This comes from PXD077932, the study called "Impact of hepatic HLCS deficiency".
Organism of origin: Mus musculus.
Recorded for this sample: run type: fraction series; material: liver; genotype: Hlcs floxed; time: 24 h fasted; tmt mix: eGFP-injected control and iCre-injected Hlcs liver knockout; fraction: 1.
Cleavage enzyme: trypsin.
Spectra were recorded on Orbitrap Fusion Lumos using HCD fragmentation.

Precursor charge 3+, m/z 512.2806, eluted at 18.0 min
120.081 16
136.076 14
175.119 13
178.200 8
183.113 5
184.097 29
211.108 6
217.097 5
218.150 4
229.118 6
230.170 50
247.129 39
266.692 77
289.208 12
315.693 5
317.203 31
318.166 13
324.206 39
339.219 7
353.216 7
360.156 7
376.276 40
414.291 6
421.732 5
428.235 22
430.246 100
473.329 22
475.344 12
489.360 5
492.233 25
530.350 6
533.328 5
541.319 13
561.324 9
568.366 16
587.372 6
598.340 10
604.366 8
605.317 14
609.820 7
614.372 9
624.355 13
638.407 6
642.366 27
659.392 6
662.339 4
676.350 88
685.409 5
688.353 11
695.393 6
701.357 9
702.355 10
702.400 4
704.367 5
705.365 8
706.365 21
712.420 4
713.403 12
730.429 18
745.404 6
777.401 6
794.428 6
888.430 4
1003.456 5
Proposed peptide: (tmt)-SPFDPDN(deam)K(tmt)R
Estimated probability: 98%
Elemental formula: C62[13C]8H109N15[15N]2O21
Cleavages seen: 6 of 8
Precursor neutral mass: 1533.820 Da
Peak labels:
120.081 16 imm(F)
136.076 14 ?
175.119 13 y1
178.200 8 ?
183.113 5 ?
184.097 29 ?
211.108 6 ?
217.097 5 ?
218.150 4 ?
229.118 6 ?
230.170 50 whole tag
247.129 39 ?
266.692 77 y2²⁺
289.208 12 a1
315.693 5 y3-NH3²⁺
317.203 31 b1
318.166 13 ?
324.206 39 y3²⁺
339.219 7 ?
353.216 7 ?
360.156 7 int PFD
376.276 40 ?
414.291 6 ?
421.732 5 y5-NH3²⁺
428.235 22 ?
430.246 100 y5²⁺
473.329 22 ?
475.344 12 ?
489.360 5 ?
492.233 25 ?
530.350 6 ?
533.328 5 a3
541.319 13 ?
561.324 9 b3
568.366 16 ?
587.372 6 ?
598.340 10 ?
604.366 8 ?
605.317 14 ?
609.820 7 y8²⁺
614.372 9 ?
624.355 13 ?
638.407 6 ?
642.366 27 ?
659.392 6 ?
662.339 4 ?
676.350 88 b4
685.409 5 ?
688.353 11 ?
695.393 6 ?
701.357 9 ?
702.355 10 ?
702.400 4 ?
704.367 5 ?
705.365 8 ?
706.365 21 ?
712.420 4 ?
713.403 12 ?
730.429 18 ?
745.404 6 y4-NH3
777.401 6 ?
794.428 6 ?
888.430 4 b6
1003.456 5 b7